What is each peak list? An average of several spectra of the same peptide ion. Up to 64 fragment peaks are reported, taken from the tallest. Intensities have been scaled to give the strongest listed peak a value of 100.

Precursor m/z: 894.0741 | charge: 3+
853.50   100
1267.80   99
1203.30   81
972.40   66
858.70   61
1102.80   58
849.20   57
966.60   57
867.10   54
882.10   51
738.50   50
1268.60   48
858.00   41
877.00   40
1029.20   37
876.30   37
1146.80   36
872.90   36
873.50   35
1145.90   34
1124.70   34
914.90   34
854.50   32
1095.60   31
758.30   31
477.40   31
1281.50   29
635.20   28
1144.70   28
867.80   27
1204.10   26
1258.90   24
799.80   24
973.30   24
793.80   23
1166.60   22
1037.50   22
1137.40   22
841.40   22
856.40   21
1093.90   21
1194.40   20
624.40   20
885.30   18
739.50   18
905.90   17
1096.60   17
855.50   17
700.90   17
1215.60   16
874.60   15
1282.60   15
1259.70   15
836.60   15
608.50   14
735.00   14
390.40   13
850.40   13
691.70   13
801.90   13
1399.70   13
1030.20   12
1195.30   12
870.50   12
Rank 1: THSAM[Oxidation]DTLTAVAALDAELDNM[Oxidation]SNEK
Estimated confidence: 99%
Competing matches: none found
PTMs: oxidation on M5 and oxidation on M21
Formula: C108H178N30O45S2
Matched intensity: 55%
Bond coverage: 14 of 24
Protein's organism: Schizosaccharomyces pombe
Order taken from the database: T1-L8, T9-V11, A13-L14
Fragment matches: 390.40 -> y3 | 477.40 -> y4 | 608.50 -> b12²⁺ | 624.40 -> y5 | 691.70 -> b14-H2O²⁺ | 738.50 -> y6 | 739.50 -> y6 isotope | 758.30 -> b15²⁺ | 793.80 -> b16²⁺ | 849.20 -> b17-H2O²⁺ | 853.50 -> y7 | 854.50 -> y7 isotope | 858.00 -> b17²⁺ | 873.50 -> b8 | 874.60 -> b8 isotope | 914.90 -> b18²⁺ | 966.60 -> y8 | 972.40 -> b19²⁺ | 1029.20 -> b20²⁺ | 1095.60 -> y9 | 1096.60 -> y9 isotope | 1102.80 -> b21²⁺ | 1144.70 -> b11 | 1166.60 -> y10 | 1194.40 -> b23-H2O²⁺ | 1203.30 -> b23²⁺ | 1215.60 -> b12 | 1258.90 -> b24-H2O²⁺ | 1267.80 -> b24²⁺ | 1399.70 -> b14

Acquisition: The sample was prepared from Schizosaccharomyces pombe. Fragmentation type: CID. The fragment scans are low resolution (about ±0.5 m/z).